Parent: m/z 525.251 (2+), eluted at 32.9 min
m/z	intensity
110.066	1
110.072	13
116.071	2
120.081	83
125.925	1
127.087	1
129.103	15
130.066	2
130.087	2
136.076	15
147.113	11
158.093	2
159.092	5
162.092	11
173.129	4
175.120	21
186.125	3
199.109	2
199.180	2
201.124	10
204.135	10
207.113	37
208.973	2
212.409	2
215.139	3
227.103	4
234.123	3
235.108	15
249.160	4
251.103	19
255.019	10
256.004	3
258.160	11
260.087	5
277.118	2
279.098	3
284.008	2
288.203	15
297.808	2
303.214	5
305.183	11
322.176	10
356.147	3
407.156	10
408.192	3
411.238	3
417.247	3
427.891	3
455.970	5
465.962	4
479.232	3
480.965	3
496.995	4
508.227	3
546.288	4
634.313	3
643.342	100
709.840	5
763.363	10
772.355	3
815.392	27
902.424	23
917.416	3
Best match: FSGDPEEIR - 99%
Chemical formula: C45H68N12O17 | Bond coverage: 7 of 8 | Precursor neutral mass: 1048.487 Da | Order not shown by the fragments: G3-D4
Identified fragments: y1 at 175.12, y2 at 288.20, y3 at 417.25, y4 at 546.29, y5 at 643.34, y5²⁺ at 322.18, y7 at 815.39, y8 at 902.42, b2 at 235.11, b4 at 407.16, y1-NH3 at 158.09, a2 at 207.11, int(PE-CO) at 199.11, int(PE) at 227.10, int(SGD) at 260.09, int(PEE) at 356.15, Imm-F at 120.08

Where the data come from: The biological source of the sample is Homo sapiens. The data were collected using HCD fragmentation.